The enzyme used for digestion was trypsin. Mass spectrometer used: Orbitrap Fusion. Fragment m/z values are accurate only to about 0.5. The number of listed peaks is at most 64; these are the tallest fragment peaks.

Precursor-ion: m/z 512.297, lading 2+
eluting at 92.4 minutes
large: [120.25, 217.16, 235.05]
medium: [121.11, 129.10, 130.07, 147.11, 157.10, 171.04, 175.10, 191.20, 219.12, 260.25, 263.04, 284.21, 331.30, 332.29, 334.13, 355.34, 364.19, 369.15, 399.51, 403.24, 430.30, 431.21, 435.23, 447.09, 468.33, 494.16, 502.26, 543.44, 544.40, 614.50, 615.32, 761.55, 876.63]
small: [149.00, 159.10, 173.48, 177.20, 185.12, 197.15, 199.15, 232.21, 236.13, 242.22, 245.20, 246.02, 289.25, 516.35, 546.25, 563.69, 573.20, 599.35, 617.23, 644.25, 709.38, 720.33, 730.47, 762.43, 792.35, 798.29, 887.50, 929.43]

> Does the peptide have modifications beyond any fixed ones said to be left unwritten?
No reportable modification.

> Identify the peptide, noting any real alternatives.
FDFALVALK, probability 0.99

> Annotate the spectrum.
129.10 y1-H2O; 147.11 y1; 235.05 a2; 242.22 y2-H2O; 245.20 b2-H2O; 260.25 y2; 263.04 b2; 331.30 y3; 430.30 y4; 543.44 y5; 544.40 y5 13C; 614.50 y6; 615.32 y6 13C; 761.55 y7; 762.43 y7 13C; 876.63 y8

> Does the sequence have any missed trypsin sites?
No missed sites.

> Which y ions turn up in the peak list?
y1, y2, y3, y4, y5, y6, y7 and y8.

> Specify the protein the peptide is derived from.
2-dehydropantoate 2-reductase (panE, A0R5Z9), residues 73 to 81.

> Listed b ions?
b2.